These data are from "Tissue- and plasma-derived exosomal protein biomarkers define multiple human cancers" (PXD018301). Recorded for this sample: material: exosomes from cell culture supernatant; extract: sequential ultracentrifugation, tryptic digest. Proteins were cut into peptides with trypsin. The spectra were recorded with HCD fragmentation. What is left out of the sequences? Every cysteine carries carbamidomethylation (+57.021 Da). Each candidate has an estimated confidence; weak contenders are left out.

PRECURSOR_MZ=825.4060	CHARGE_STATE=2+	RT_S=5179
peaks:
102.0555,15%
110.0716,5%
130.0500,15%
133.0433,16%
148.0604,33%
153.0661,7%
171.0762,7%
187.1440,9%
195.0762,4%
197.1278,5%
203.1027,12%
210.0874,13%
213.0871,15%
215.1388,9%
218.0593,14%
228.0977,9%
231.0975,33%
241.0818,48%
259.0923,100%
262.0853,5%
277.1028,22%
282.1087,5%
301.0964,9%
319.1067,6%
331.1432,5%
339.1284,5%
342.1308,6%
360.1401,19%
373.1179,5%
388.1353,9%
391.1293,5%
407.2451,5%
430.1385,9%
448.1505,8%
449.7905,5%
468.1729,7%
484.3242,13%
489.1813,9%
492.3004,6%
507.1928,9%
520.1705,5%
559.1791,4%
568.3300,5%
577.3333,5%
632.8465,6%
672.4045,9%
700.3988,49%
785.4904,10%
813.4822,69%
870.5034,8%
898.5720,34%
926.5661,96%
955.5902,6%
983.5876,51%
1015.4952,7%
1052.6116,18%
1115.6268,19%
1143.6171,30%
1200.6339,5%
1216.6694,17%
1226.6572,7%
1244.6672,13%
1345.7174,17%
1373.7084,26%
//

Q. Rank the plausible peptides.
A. ITLRSELLGCTEEE
Estimated probability: 99%

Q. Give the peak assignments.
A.
| m/z | ion |
|---|---|
| 148.0604 | y1+ |
| 277.1028 | y2+ |
| 507.1928 | y4+ |
| 215.1388 | b2+ |
| 484.3242 | b4+ |
| 700.3988 | b6+ |
| 813.4822 | b7+ |
| 407.2451 | b7++ |
| 926.5661 | b8+ |
| 983.5876 | b9+ |
| 492.3004 | b9++ |
| 1143.6171 | b10+ |
| 1244.6672 | b11+ |
| 1373.7084 | b12+ |
| 130.0500 | y1-H2O+ |
| 259.0923 | y2-H2O+ |
| 388.1353 | y3-H2O+ |
| 489.1813 | y4-H2O+ |
| 197.1278 | b2-H2O+ |
| 1226.6572 | b11-H2O+ |
| 187.1440 | a2+ |
| 672.4045 | a6+ |
| 785.4904 | a7+ |
| 898.5720 | a8+ |
| 955.5902 | a9+ |
| 1115.6268 | a10+ |
| 1216.6694 | a11+ |
| 1345.7174 | a12+ |
| 203.1027 | internal TE-CO |
| 213.0871 | internal TE-H2O |
| 218.0593 | internal GC |
| 231.0975 | internal TE |
| 262.0853 | internal CT |
| 301.0964 | internal GCT-H2O |
| 319.1067 | internal GCT |
| 331.1432 | internal LGC |
| 342.1308 | internal TEE-H2O |
| 360.1401 | internal TEE |
| 373.1179 | internal CTE-H2O |
| 391.1293 | internal CTE |
| 448.1505 | internal GCTE |
| 520.1705 | internal CTEE |
| 102.0555 | immonium E |
| 133.0433 | immonium C(cam) |

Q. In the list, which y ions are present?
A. y1, y2 and y4.

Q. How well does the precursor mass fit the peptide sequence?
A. The error is -0.2 ppm, given a calculated m/z of 825.4062.

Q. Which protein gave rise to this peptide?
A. EGF-like repeat and discoidin I-like domain-containing protein 3 (EDIL3, O43854, Homo sapiens), residues 467 to 480.

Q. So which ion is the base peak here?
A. mz=259.0923; ion=y2-H2O+; description=the last 2 residues (EE), charge 1+ after loss of water